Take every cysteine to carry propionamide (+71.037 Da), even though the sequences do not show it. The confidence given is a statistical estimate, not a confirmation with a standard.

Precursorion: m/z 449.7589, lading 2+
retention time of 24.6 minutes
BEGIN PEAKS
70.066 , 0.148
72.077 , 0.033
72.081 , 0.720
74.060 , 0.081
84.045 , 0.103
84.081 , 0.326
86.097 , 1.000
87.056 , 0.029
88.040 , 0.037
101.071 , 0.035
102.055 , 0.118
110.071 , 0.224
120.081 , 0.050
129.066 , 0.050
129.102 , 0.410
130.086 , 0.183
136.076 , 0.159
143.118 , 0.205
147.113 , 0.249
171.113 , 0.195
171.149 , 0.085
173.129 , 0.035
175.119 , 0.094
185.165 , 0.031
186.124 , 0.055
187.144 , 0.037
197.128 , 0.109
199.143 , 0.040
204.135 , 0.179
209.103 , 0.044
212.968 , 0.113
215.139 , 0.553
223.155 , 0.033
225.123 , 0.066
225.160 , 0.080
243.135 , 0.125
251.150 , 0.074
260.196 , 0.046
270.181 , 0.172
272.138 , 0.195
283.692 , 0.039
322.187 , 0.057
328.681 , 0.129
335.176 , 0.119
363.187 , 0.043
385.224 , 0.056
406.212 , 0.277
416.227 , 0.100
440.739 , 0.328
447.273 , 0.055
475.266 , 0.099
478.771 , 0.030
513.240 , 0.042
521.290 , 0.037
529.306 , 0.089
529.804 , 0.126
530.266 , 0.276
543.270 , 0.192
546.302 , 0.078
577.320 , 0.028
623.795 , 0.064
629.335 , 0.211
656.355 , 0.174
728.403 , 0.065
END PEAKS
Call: GLVVNGPSR (confidence 0.99)
Molecular formula: C38H67N13O12; Calculated mass: 897.5032 Da; Share of listed intensity explained: 35%; Bonds covered: 5 of 8; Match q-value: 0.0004; Protein match: Complement component C6 (C6, Q29RU4); Measured neutral mass: 897.503 Da
Marked peaks: y1 175.12; y4 416.23; y5 530.27; y6 629.34; y7 728.40; b2 171.11; b3 270.18; y5-NH3 513.24; a2 143.12; Imm-P 70.07; Imm-V 72.08; Imm-L/I 86.10; Imm-N 87.06
Further peaks fit a co-eluting peptide: EILHAMGK, 2+, precursor 449.74. Ions: y1 147.11; y2 204.14; b2 243.14; y3 335.18; y4 406.21; y5 543.27; y6 656.36

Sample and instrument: The origin of the sample is Bos taurus. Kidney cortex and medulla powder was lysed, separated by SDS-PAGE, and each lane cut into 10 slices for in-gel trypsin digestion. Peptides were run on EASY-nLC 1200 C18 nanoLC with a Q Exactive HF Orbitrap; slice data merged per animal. Sample details: strain: German Holstein; material: kidney cortex and medulla; medium: total mixed ration, 15% crude protein. Enzymatic digestion was performed using trypsin. These spectra were measured on Q Exactive HF.